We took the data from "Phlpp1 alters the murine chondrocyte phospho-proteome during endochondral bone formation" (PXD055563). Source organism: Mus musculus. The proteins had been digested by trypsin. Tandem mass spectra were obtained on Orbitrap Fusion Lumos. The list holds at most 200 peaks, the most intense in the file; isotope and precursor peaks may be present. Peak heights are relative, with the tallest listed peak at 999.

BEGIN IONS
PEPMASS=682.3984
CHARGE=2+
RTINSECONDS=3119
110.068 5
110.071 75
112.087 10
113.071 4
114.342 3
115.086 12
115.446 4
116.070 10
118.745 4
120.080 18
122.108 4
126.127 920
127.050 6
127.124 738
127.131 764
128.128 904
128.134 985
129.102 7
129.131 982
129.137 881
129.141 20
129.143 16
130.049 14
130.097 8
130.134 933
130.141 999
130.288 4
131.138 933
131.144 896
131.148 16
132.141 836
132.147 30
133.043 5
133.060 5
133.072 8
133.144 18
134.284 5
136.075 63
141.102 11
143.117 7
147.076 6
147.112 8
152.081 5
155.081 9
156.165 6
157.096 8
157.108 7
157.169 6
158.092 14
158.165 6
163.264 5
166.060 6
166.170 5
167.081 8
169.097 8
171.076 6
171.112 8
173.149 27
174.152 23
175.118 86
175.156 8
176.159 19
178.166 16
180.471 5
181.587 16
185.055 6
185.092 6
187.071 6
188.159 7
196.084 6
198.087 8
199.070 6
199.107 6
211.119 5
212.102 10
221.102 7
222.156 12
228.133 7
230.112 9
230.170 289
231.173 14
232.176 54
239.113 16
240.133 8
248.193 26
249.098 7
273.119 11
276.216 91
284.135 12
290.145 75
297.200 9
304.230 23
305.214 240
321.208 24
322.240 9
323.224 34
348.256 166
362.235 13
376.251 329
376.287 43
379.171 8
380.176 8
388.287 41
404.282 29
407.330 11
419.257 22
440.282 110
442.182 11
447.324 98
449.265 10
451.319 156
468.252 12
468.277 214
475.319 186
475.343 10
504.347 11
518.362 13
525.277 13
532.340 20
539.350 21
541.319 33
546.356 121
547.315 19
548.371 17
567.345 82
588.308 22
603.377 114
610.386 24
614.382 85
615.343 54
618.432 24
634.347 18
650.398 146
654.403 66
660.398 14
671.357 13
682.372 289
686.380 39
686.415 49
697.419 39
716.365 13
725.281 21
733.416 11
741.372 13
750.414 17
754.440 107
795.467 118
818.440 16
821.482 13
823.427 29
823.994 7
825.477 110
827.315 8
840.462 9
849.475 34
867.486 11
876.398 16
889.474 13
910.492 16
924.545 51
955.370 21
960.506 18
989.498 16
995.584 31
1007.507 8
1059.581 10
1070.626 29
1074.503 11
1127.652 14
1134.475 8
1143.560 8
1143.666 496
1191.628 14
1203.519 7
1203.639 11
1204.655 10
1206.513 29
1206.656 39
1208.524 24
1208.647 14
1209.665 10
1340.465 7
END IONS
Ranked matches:
  (+304.21)-AVAGM(+15.99)YK(+304.21), probability 99%
Modified residues: a TMTpro tag on the N-terminus, oxidation on M5 and a TMTpro tag on K7; Molecular formula: C49[13C]14H104N10[15N]4O16S; Precursor error: -0.3 ppm; Matched intensity: 78%; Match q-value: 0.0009; Protein match: Protein PRRC1 (Prrc1, Q3UPH1); Neutral mass: 1362.782 Da; Residues the ladder does not order: none
Annotated peaks: 130.141 [tag reporter], 128.134 [tag reporter], 129.131 [tag reporter], 130.134 [tag reporter], 131.138 [tag reporter], 126.127 [tag reporter], 128.128 [tag reporter], 131.144 [tag reporter], 129.137 [tag reporter], 132.141 [tag reporter], 127.131 [tag reporter], 127.124 [tag reporter], 376.251 [b1], 305.214 [whole tag], 475.319 [b2], 348.256 [a1], 451.319 [y1], 650.398 [precursor-CH4SO++], 546.356 [b3], 603.377 [b4], 825.477 [y5-CH4SO], 754.440 [y4-CH4SO], 447.324 [a2], 614.382 [y2], 136.075 [immonium Y], 924.545 [y6-CH4SO], 686.415 [b5-CH4SO], 697.419 [y3-CH4SO], 849.475 [b6-CH4SO], 132.147 [tag reporter], 129.141 [tag reporter], 133.144 [tag reporter], 750.414 [b5], 131.148 [tag reporter], 818.440 [y4], 129.143 [tag reporter], 889.474 [y5], 518.362 [a3], 228.133 [VAG internal]